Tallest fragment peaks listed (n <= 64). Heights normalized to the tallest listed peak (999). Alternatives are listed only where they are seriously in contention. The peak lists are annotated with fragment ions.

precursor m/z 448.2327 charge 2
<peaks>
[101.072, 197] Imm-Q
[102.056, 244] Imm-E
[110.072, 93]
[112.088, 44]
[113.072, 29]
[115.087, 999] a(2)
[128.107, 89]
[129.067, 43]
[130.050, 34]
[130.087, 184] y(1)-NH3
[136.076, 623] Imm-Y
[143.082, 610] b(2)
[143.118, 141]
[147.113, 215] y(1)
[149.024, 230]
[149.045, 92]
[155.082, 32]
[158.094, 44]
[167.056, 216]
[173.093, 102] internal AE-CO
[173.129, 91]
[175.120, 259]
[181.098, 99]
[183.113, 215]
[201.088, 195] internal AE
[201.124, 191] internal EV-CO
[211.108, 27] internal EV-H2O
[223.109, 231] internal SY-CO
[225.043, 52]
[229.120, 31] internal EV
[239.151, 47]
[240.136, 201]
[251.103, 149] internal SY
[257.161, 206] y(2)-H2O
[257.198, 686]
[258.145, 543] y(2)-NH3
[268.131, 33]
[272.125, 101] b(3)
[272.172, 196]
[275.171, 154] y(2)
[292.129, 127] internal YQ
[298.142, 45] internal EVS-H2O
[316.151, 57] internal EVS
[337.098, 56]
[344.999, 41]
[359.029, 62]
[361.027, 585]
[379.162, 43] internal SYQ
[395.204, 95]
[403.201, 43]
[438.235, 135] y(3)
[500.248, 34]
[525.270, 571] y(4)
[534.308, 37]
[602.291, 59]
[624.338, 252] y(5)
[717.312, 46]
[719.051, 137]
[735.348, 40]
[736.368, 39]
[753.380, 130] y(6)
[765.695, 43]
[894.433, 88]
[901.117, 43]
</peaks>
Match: AAEVSYQK
Estimated probability: 99%
Calculated mass: 894.4447 Da | Precursor mass error: +6.9 ppm | Intensity explained: 59% | Bond coverage: 6 of 7 | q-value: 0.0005

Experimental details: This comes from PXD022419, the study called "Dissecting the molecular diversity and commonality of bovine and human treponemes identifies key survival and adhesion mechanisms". Experimental condition: organism: Treponema sp. T19; material: cell pellet. Digestion enzyme: trypsin. Source instrument: Q Exactive.